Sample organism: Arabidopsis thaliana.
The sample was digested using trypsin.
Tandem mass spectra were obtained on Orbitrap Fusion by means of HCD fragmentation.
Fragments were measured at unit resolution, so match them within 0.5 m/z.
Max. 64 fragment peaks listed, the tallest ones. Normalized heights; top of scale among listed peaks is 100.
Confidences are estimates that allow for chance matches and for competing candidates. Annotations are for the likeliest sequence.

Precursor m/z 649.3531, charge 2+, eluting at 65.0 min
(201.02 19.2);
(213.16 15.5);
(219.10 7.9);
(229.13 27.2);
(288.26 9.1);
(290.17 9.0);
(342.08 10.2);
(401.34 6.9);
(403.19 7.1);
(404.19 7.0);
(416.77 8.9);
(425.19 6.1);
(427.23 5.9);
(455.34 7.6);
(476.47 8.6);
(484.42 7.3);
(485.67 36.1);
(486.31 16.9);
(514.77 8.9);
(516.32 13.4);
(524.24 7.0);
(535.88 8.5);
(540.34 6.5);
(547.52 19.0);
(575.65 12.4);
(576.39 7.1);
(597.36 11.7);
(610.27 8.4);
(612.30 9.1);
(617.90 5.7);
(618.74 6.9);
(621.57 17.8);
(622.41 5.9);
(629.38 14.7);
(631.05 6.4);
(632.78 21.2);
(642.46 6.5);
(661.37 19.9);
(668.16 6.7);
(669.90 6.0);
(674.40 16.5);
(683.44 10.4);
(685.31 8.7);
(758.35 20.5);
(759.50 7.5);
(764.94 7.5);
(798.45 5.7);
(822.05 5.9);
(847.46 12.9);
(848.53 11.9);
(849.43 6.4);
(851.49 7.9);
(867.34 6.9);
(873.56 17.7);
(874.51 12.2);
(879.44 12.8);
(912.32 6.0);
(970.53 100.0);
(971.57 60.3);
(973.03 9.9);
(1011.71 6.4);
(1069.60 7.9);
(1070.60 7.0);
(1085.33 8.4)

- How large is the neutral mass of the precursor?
  The expression (m/z − 1.00728) × 2 evaluates to 1296.692 Da.

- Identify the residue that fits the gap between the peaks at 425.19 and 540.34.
  They sit 115.15 apart, and that matches aspartate (D) (residue mass 115.03).

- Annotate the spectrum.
  201.02 is a2+ | 229.13 is b2+ | 290.17 is y2+ | 403.19 is y3+ | 425.19 is b4+ | 485.67 is y8++ | 516.32 is y4+ | 540.34 is b5+ | 629.38 is y5+ | 758.35 is y6+ | 759.50 is y6+ iso1 | 873.56 is y7+ | 874.51 is y7+ iso1 | 970.53 is y8+ | 971.57 is y8+ iso1 | 1069.60 is y9+

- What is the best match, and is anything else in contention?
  {"LDVPDEILIDR": "very strong"}

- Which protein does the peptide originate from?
  Adenylate kinase 5, chloroplastic (At5g35170, Q8VYL1), residues 189 to 199 (shared; other genes: 3).

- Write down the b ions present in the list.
  b2, b4 and b5.

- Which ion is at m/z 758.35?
  The ion y6+ gives the peak at m/z 758.35; it corresponds to the last 6 residues (EILIDR), charge 1+.

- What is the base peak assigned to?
  What appears at m/z 970.53 is y8+, namely the last 8 residues (PDEILIDR), charge 1+.